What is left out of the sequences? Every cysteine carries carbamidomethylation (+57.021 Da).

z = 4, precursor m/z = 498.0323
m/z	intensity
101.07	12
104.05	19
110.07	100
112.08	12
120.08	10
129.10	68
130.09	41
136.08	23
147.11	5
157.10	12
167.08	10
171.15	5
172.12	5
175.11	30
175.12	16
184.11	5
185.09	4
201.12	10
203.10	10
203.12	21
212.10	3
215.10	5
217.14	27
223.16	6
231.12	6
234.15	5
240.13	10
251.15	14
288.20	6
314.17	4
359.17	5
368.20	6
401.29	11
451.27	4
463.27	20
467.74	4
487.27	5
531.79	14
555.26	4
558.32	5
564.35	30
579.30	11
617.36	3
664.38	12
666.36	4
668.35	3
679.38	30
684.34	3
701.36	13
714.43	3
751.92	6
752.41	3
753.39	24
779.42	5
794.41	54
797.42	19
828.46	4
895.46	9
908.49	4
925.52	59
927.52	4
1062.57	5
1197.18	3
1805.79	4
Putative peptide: KQMVVDILHPNRPNISK (0.99)
PTMs: none; Chemical formula: C87H149N27O24S; Protein match: 40S ribosomal protein S24 (NCU07182, Q1K5V9); Taxon: Neurospora crassa; Measured neutral mass: 1988.100 Da
Peak labels:
m/z 101.07: imm. Q
m/z 104.05: imm. M
m/z 110.07: imm. H
m/z 120.08: b2-H2O²⁺
m/z 129.10: y1-H2O
m/z 130.09: y1-NH3
m/z 147.11: y1
m/z 234.15: y2
m/z 240.13: b2-NH3
m/z 314.17: int(VVD)
m/z 359.17: int(QMV)
m/z 368.20: int(PNR)
m/z 463.27: y8²⁺
m/z 487.27: b4
m/z 531.79: y9²⁺
m/z 558.32: y5
m/z 579.30: int(PNRPN)
m/z 684.34: b6-NH3
m/z 701.36: b6
m/z 714.43: y6
m/z 751.92: y13²⁺
m/z 797.42: b7-NH3
m/z 828.46: y7
m/z 908.49: y8-NH3
m/z 925.52: y8
m/z 927.52: b8
m/z 1062.57: y9

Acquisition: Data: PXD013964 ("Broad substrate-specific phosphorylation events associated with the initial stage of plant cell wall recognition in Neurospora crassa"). The sample was prepared from Neurospora crassa. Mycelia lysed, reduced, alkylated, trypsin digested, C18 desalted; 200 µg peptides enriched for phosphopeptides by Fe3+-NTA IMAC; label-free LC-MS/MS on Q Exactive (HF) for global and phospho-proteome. Sample details: strain: FGSC 2489; genotype: wild type; medium: Vogel's salts, pre-grown on 2% sucrose; treatment: cellobiose; dose: 0.5%; time: 2 minute. Proteolysis: trypsin.